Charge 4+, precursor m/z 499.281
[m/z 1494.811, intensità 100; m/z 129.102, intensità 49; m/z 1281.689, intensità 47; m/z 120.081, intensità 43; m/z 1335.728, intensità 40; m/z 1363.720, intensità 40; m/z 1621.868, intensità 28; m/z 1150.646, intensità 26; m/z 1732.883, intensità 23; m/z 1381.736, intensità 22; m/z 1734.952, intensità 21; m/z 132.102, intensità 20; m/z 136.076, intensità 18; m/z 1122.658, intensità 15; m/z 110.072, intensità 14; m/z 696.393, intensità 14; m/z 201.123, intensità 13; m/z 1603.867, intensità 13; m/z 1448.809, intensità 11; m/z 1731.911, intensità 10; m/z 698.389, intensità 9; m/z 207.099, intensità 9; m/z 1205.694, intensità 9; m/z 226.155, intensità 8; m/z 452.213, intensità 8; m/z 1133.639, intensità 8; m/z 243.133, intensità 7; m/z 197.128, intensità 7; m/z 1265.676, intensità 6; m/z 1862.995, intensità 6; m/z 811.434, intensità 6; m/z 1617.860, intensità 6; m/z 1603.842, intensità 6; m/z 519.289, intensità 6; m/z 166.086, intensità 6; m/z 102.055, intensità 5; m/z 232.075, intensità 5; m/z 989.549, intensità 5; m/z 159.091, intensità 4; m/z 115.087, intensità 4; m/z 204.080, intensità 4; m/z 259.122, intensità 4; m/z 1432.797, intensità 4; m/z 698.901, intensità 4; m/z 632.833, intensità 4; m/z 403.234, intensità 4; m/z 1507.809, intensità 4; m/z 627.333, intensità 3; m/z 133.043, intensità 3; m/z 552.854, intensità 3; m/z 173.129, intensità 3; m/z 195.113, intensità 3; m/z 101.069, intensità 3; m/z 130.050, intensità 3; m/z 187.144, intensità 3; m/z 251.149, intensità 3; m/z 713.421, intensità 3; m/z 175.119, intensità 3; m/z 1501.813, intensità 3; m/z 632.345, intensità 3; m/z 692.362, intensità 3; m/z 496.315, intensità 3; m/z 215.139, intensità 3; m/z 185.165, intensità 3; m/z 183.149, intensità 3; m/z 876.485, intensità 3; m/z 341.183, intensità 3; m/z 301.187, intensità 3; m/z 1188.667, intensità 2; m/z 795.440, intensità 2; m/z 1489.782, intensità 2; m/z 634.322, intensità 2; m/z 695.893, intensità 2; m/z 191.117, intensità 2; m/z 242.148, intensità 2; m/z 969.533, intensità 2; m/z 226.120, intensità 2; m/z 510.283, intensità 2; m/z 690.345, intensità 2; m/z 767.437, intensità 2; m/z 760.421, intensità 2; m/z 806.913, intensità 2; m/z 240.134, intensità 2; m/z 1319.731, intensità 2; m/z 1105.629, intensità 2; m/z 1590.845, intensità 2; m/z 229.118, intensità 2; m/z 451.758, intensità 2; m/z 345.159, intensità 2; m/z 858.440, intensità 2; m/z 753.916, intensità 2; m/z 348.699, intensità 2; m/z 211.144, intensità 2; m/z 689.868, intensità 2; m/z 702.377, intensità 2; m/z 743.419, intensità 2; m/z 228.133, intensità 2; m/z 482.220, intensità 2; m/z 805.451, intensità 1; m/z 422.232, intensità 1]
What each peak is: 132.102 is y1 +L; 713.421 is y6; 232.075 is b2 +C[Carbamidomethyl]A; 345.159 is b3 +I; 482.220 is b4 +H; 341.183 is b6^2 +AK; 519.289 is b9^2 +RVT; 1150.646 is b10 +I; 1281.689 is b11 +M; 689.868 is b12^2 +P; 753.916 is b13^2 +K; 1621.868 is b14 +D; 811.434 is b14^2; 1734.952 is b15 +I; 1862.995 is b16 +Q; 242.148 is y2-H2O; 243.133 is y2-NH3; 696.393 is y6-NH3; 348.699 is y6-NH3^2; 510.283 is b9-H2O^2; 1133.639 is b10-NH3; 632.345 is b11-H2O^2; 632.833 is b11-NH3^2; 1603.867 is b14-H2O; 133.043 is a1; 204.080 is a2; 1122.658 is a10; 110.072 is imm(H)
Proposed peptide: C[Carbamidomethyl]AIHAKRVTIMPKDIQL 99%
Theoretical neutral mass: 1993.0965 Da
Share of listed intensity explained: 32%
Bonds covered: 12 of 16
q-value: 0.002
Observed mass: 1993.095 Da
Residues the ladder does not order: C1-A2, A5-K6, R7-T9

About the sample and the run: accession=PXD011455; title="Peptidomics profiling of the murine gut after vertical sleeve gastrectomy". The sample derives from Mus musculus. The study asks whether raised plasma GLP-1 and PYY after bariatric surgery come from changes in gut hormone production. Peptides were profiled in stomach, intestinal regions and pancreas of mice after vertical sleeve gastrectomy or sham surgery. Tissue homogenised in 6M guanidine HCl, proteins precipitated with 80% acetonitrile, HLB micro-elution SPE, reduction and alkylation; nano and normal flow LC-MS/MS on Ultimate 3000 with Q Exactive Plus, data-dependent acquisition, intact peptide search. Sample conditions: extract: 80% acetonitrile supernatant, HLB solid phase extraction, reduced and alkylated peptides. The experiment did not involve protease digestion of the sample.